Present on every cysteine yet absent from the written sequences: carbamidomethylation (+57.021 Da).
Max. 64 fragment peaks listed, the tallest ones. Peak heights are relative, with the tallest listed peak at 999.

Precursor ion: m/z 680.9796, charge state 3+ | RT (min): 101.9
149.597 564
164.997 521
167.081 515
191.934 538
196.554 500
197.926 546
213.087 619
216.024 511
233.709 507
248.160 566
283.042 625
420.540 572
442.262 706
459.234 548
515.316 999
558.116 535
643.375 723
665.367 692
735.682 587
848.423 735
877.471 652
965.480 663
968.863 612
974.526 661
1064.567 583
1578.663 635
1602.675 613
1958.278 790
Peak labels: 248.160 y2; 515.316 y5; 643.375 y7; 877.471 y9; 974.526 y10
Putative peptide: APDMSSSEDFPSFGAPVATK [strong, 90%]
Precursor error: +1.1 ppm | Share of listed intensity explained: 21% | Bond coverage: 5 of 19 | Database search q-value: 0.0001 | Protein: Vigilin (HDLBP, A0A671VJ82) | Location: 1246-1265 | Organism: Sparus aurata

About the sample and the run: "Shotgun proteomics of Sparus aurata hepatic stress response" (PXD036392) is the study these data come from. Biological source: Sparus aurata. Sample details: material: liver; trial: overcrowding; time: 54 days. Proteins were proteolysed with trypsin. Spectra from Q Exactive.